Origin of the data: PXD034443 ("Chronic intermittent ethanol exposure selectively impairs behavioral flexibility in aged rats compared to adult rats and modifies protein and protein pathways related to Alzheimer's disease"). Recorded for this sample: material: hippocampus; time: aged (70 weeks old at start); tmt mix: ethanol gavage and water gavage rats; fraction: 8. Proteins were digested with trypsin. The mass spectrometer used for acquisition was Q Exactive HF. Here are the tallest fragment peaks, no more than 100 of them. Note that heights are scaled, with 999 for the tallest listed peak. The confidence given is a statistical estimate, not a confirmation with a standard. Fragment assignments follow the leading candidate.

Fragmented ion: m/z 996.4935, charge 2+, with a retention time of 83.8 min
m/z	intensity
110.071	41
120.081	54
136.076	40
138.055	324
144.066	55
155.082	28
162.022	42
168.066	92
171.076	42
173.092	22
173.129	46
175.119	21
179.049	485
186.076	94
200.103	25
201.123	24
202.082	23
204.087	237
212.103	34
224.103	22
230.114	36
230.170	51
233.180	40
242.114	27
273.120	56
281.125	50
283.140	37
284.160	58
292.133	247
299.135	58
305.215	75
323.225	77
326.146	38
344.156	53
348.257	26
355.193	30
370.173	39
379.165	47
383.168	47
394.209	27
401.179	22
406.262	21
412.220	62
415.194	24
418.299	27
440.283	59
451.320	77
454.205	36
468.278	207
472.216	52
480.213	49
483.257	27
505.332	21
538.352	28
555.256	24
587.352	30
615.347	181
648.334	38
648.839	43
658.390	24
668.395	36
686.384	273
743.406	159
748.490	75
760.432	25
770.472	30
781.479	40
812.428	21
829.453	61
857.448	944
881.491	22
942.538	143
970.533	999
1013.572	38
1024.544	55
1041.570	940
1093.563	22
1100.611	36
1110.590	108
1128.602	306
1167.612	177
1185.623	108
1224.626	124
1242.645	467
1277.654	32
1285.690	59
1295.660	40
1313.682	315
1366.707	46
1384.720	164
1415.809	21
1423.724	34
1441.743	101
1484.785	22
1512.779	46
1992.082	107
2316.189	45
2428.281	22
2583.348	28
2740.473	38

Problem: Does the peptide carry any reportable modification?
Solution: Yes - a TMTpro tag on the N-terminus and carbamidomethylation on C18.

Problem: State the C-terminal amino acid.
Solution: C (cysteine).

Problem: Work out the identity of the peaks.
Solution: 179.049: y1+, 292.133: y2+, 379.165: y3+, 480.213: y4+, 468.278: b1+, 615.347: b2+, 686.384: b3+, 743.406: b4+, 857.448: b5+, 970.533: b6+, 1041.570: b7+, 1128.602: b8+, 1185.623: b9+, 1242.645: b10+, 1313.682: b11+, 1384.720: b12+, 1441.743: b13+, 1512.779: b14+, 1024.544: b7-NH3+, 1110.590: b8-H2O+, 1167.612: b9-H2O+, 1224.626: b10-H2O+, 1295.660: b11-H2O+, 1366.707: b12-H2O+, 1423.724: b13-H2O+, 440.283: a1+, 587.352: a2+, 658.390: a3+, 829.453: a5+, 942.538: a6+, 1013.572: a7+, 1100.611: a8+, 1285.690: a11+, 1484.785: a14+, 155.082: internal AT-H2O, 173.092: internal AT, 173.129: internal SL-CO, 200.103: internal GAA, 201.123: internal SL, 202.082: internal SGG, 212.103: internal GAT-H2O, 230.114: internal GAT, 273.120: internal ASGG, 120.081: Imm-F, 136.076: Imm-Y, 305.215: cleaved tag

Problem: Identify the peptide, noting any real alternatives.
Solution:
#1 (tmtpro)-YFAGNLASGGAAGATSLC(cam) - 0.99

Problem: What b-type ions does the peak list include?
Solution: b1, b2, b3, b4, b5, b6, b7, b8, b9, b10, b11, b12, b13 and b14.

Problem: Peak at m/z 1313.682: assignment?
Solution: The peak at m/z 1313.682 is the ion b11+, which here means the first 11 residues (YFAGNLASGGA), charge 1+.

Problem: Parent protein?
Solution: ADP/ATP translocase 1 (Slc25a4, Q05962), residues 112 to 129 (other genes whose proteins hold it: 2).

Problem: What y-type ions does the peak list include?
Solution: y1, y2, y3 and y4.